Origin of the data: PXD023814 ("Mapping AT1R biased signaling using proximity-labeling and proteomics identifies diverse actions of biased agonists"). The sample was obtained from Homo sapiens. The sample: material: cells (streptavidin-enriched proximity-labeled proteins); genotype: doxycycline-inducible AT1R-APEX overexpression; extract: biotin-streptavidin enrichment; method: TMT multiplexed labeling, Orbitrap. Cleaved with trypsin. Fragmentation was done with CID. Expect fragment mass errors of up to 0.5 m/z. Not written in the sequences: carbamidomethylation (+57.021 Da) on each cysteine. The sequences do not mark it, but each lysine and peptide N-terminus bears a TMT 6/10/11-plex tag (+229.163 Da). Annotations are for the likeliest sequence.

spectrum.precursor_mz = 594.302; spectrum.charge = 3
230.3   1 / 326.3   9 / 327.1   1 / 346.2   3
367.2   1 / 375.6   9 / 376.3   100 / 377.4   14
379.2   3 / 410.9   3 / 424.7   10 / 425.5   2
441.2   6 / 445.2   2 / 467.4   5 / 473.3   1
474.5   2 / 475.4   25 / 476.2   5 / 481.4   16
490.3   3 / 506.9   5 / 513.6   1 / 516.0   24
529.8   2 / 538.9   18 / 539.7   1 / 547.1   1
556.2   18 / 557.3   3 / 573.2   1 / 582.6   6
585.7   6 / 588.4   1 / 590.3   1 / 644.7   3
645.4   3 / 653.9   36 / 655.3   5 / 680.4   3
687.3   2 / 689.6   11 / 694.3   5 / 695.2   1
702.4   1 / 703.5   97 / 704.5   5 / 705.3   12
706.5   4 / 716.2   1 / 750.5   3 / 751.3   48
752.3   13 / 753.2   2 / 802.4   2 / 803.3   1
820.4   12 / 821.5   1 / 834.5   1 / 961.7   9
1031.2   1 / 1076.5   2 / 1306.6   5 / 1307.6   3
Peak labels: 376.3 -> y1, 475.4 -> y2, 705.3 -> y4, 820.4 -> y5, 410.9 -> y5 2+, 467.4 -> y6 2+, 516.0 -> y7 2+, 490.3 -> b2, 751.3 -> b4, 424.7 -> b5 2+, 481.4 -> b6 2+, 1076.5 -> b7, 538.9 -> b7 2+, 1306.6 -> b9, 653.9 -> b9 2+, 703.5 -> b10 2+, 687.3 -> y4-H2O, 802.4 -> y5-H2O, 506.9 -> y7-H2O 2+, 694.3 -> b10-H2O 2+, 377.4 -> y1 isotope, 476.2 -> y2 isotope, 706.5 -> y4 isotope, 752.3 -> b4 isotope, 803.3 -> y5-H2O isotope, 821.5 -> y5 isotope, 1307.6 -> b9 isotope
Assignment: METCPLDDDVK (high)
Modifications: only the fixed ones; Molecular formula: C69[13C]8H127N15[15N]2O26S2; Monoisotopic mass: 1779.8789 Da; Backbone bonds with an ion: 7 of 10; Source protein: Utrophin (UTRN, P46939); Location: 444-454; Organism: Homo sapiens